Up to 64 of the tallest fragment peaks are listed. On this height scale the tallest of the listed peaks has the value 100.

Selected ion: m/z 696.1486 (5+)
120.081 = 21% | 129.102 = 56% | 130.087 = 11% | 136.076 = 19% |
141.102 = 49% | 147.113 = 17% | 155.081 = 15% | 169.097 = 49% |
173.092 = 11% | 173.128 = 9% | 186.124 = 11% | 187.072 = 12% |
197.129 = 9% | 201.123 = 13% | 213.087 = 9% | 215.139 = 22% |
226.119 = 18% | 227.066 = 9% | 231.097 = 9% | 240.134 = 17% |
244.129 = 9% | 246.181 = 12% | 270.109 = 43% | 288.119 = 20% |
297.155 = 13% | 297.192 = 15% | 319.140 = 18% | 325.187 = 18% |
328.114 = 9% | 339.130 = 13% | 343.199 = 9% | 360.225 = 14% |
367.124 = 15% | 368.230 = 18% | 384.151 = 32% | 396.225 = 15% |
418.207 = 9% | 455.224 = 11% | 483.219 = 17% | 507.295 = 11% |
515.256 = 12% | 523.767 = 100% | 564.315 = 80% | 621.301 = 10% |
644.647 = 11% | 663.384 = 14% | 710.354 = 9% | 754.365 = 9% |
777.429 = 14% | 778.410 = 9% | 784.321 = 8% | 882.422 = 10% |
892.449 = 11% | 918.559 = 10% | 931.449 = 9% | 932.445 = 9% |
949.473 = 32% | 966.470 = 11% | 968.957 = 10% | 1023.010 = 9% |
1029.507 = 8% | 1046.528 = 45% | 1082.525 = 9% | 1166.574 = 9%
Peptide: APAGVTTEVKSVEMHHEQLTEGVPGDNVGFNVK [0.99]
PTMs: none | Formula: C150H238N42O51S | Calculated mass: 3475.7042 Da | Explained intensity: 82% | Bonds covered: 17 of 32 | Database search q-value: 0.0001 | Order not shown by the fragments: A1-P2, T6-Q18, T20-G22
Peak labels:
147.113 y1
246.181 y2
360.225 y3
507.295 y4
564.315 y5
663.384 y6
777.429 y7
892.449 y8
949.473 y9
1046.528 y10
523.767 y10++
169.097 b2
240.134 b3
297.155 b4
396.225 b5
966.470 b18++
644.647 b18+++
1023.010 b19++
1166.574 b22++
129.102 y1-H2O
130.087 y1-NH3
343.199 y3-NH3
932.445 y9-NH3
1029.507 y10-NH3
515.256 y10-NH3++
141.102 a2
368.230 a5
155.081 internal PG
173.128 internal VT-CO
187.072 internal EG
197.129 internal VP
201.123 internal VT
213.087 internal TE-H2O
215.139 internal LT
226.119 internal PAG
231.097 internal TE
270.109 internal PGD
288.119 internal TEG
319.140 internal GFN
325.187 internal PAGV
384.151 internal PGDN
418.207 internal NVGF
483.219 internal PGDNV
120.081 imm F

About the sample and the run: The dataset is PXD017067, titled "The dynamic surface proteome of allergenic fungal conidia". Recorded for this sample: organism: Alternaria alternata; material: resting conidia. Protease used: trypsin. The instrument in this experiment was Q Exactive.